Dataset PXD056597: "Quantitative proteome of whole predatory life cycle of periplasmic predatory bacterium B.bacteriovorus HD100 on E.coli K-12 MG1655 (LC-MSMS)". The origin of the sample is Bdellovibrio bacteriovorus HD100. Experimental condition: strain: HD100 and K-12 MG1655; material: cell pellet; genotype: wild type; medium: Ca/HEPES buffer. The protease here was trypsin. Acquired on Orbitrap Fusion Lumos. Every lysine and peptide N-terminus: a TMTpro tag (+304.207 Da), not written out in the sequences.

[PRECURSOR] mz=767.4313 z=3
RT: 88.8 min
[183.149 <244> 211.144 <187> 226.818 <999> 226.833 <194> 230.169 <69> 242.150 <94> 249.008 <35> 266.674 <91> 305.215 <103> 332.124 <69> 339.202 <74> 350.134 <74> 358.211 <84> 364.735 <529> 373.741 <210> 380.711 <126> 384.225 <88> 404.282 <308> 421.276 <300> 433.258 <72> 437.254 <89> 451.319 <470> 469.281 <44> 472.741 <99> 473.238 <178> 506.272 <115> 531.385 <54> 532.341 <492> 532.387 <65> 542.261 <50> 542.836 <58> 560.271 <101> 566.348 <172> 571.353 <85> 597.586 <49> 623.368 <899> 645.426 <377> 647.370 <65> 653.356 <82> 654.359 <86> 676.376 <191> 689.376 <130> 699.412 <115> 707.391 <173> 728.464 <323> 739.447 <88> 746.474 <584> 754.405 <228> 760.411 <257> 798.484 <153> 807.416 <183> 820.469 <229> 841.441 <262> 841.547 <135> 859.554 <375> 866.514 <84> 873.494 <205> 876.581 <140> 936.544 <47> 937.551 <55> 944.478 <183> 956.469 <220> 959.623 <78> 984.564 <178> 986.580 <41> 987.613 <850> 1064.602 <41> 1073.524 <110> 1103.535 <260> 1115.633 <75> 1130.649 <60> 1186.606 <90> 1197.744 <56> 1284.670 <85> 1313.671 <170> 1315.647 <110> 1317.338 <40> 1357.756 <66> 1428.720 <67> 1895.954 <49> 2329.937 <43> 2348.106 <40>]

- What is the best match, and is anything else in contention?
  VQITLQPIFDSMGDK
Estimated probability: 99%

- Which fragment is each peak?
  int(PI-28) at 183.149, int(PI) at 211.144, int(QI) at 242.150, cleaved tag at 305.215, int(FDS-18) at 332.124, int(LQP) at 339.202, int(FDS) at 350.134, int(PIF) at 358.211, b1 at 404.282, y1 at 451.319, int(PIFD) at 473.238, b2 at 532.341, int(PIFDS) at 560.271, y2 at 566.348, y3 at 623.368, b3 at 645.426, b4-18 at 728.464, b4 at 746.474, y4 at 754.405, y5 at 841.441, b5-18 at 841.547, b5 at 859.554, y6 at 956.469, a6 at 959.623, b6 at 987.613, y7 at 1103.535, b8 at 1197.744, y9 at 1313.671
Probably mixed in: TGPEAILELEHMGLPFSR (3+, m/z 767.74): y4 at 506.272, y6 at 676.376, b4 at 689.376, b5 at 760.411, y7 at 807.416, b6 at 873.494, y8 at 944.478, b7 at 986.580, y9 at 1073.524, y10 at 1186.606, y11 at 1315.647, b10 at 1357.756, y12 at 1428.720, y17 at 1895.954